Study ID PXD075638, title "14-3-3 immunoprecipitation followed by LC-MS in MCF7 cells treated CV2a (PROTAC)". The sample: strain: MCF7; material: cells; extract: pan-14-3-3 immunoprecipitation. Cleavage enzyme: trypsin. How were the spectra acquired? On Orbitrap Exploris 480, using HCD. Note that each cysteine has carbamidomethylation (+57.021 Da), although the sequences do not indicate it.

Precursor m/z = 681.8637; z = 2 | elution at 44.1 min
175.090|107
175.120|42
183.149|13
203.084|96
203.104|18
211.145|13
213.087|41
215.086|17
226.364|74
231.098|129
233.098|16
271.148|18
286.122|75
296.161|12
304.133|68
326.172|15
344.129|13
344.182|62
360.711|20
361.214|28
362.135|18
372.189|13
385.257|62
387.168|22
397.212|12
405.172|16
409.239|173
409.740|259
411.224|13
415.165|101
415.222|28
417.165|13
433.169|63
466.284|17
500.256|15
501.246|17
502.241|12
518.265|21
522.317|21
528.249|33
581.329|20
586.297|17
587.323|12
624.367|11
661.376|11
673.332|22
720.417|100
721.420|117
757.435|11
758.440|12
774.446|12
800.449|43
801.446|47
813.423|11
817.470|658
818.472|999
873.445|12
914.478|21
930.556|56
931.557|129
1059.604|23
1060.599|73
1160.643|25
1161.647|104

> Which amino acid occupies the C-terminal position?
Arginine (R)

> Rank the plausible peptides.
AMTELPPTHPIR
Reliability: confident, 99%
Competing matches: none

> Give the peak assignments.
a2 (175.090), y1 (175.120), internal-LP-CO (183.149), b2 (203.084), internal-TE-CO (203.104), internal-LP (211.145), internal-TE-H2O (213.087), internal-MT-H2O (215.086), internal-TE (231.098), internal-MT (233.098), b3-H2O (286.122), internal-PPT (296.161), b3 (304.133), internal-TEL-H2O (326.172), internal-TEL (344.182), y6²⁺ (360.711), y3 (385.257), y7²⁺ (409.239), b4-H2O (415.165), y4 (522.317), b5-H2O (528.249), y6 (720.417), y7-NH3 (800.449), y7 (817.470), y8 (930.556), y9 (1059.604), y10 (1160.643)

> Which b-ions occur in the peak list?
b2 and b3.